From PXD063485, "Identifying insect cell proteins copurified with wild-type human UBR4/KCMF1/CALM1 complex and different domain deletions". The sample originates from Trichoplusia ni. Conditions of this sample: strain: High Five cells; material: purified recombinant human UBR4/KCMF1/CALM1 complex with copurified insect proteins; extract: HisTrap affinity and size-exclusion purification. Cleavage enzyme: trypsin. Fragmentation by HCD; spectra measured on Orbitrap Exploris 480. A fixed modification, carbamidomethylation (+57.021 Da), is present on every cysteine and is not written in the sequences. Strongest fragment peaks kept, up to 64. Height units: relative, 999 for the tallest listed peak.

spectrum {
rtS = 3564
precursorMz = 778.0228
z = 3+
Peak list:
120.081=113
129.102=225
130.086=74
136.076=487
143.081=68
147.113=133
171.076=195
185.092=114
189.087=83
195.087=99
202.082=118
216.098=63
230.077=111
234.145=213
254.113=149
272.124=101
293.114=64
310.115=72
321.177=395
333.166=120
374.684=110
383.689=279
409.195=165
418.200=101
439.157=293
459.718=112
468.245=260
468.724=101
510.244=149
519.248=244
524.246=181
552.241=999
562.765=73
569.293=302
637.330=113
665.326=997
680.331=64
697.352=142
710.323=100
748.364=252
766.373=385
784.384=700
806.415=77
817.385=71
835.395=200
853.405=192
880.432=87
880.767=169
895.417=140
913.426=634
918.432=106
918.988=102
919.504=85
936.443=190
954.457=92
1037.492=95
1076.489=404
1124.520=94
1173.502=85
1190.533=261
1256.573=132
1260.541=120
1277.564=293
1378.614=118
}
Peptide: HGDEIITSTTSNYESQTFSSK
Certainty: 0.99
Modifications: none
Elemental formula: C98H150N26O40
Mass error: -1.6 ppm
Matched intensity: 87%
Bond coverage: 19 of 20
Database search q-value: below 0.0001
Residues whose order the peaks leave open: H1-G2
Peak labels:
552.241	b(5)
665.326	b(6)
784.384	y(7)
913.426	y(8)
136.076	immonium Y
1076.489	y(9)
321.177	y(3)
766.373	b(7)
569.293	y(5)
439.157	b(4)
1277.564	y(11)
383.689	b(7)²⁺
1190.533	y(10)
468.245	y(4)
748.364	b(7)-H2O
519.248	b(10)-H2O²⁺
129.102	y(1)-H2O
234.145	y(2)
835.395	b(8)-H2O
171.076	TS-H2O internal
853.405	b(8)
936.443	b(9)-H2O
524.246	a(5)
697.352	y(6)
895.417	y(8)-H2O
147.113	y(1)
1256.573	b(12)
1260.541	y(11)-NH3
333.166	b(6)²⁺
202.082	SN internal
1378.614	y(12)
120.081	immonium F
637.330	a(6)
374.684	b(7)-H2O²⁺
418.200	b(8)-H2O²⁺
468.724	b(9)-H2O²⁺
710.323	b(13)²⁺
195.087	b(2)
1037.492	b(10)-H2O
1124.520	b(11)-H2O
954.457	b(9)
1173.502	y(10)-NH3
189.087	TS internal
130.086	y(1)-NH3
562.765	b(11)-H2O²⁺
310.115	b(3)
293.114	YE internal
680.331	y(6)-NH3
216.098	SQ internal